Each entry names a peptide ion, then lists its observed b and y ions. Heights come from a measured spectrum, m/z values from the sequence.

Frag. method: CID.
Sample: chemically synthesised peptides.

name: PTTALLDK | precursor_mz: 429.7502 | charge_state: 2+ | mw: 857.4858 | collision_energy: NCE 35
peak_mz INTENSITY annotation
660.39 100 y6
761.44 35 y7
199.11 20 b2
559.34 16 y5
712.39 11 b7
488.31 9 y4
262.14 8 y2
375.22 8 y3
147.11 6 y1
484.28 5 b5
371.19 4 b4
597.36 3 b6
300.16 2 b3
244.66 1 y4^2
$$$$